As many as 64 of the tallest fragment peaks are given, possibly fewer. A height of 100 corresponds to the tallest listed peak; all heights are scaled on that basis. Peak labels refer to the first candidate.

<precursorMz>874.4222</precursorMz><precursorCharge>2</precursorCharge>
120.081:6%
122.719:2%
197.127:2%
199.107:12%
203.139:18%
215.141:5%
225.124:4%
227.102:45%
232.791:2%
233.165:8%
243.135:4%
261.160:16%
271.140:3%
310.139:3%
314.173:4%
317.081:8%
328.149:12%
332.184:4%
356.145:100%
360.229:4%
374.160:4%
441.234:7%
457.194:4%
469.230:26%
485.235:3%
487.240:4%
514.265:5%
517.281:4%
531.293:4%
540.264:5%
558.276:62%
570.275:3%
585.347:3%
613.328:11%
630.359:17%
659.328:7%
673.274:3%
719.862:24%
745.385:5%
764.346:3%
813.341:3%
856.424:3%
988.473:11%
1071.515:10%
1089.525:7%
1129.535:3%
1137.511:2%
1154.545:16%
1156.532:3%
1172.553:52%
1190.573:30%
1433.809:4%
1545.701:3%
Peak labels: 203.139 [y2 +LA] | 332.184 [y3 +E] | 558.276 [y5 +PE] | 659.328 [y6 +T] | 261.160 [b2 +IF] | 360.229 [b3 +V] | 531.293 [b5 +GN] | 630.359 [b6 +V] | 745.385 [b7 +D] | 988.473 [b10 +GAD] | 1089.525 [b11 +T] | 1190.573 [b12 +T] | 1545.701 [b15 +PEE] | 314.173 [y3-H2O] | 540.264 [y5-H2O] | 514.265 [b5-NH3] | 613.328 [b6-NH3] | 856.424 [b9-NH3] | 1071.515 [b11-H2O] | 1172.553 [b12-H2O] | 233.165 [a2] | 199.107 [internal TP] | 215.141 [internal EL-CO] | 225.124 [internal EL-H2O] | 227.102 [internal PE] | 243.135 [internal EL] | 271.140 [internal VGN] | 310.139 [internal TPE-H2O] | 328.149 [internal TPE] | 356.145 [internal PEE] | 457.194 [internal TPEE] | 469.230 [internal PEEL] | 120.081 [Imm-F]
Match: IFVGNVDGADTTPEELA
Match confidence: 99%
Chemical formula: C76H118N18O29
Backbone bonds with an ion: 10 of 16
Protein's organism: Homo sapiens
Precursor neutral mass: 1746.830 Da
Termini: one end was not made by the enzyme
Residues whose order the peaks leave open: I1-F2, G4-N5, G8-D10, P13-E14, L16-A17

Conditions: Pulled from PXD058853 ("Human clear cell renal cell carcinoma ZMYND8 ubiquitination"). The sample material stems from Homo sapiens. The sample: strain: HEK293T; material: cell lysate immunoprecipitate; genotype: overexpression of tagged ZMYND8, ubiquitin and SPOP. Protein digestion was performed with trypsin. For these measurements the instrument was LTQ Orbitrap Elite. The software merged each recognised isotope cluster into one peak at charge 1.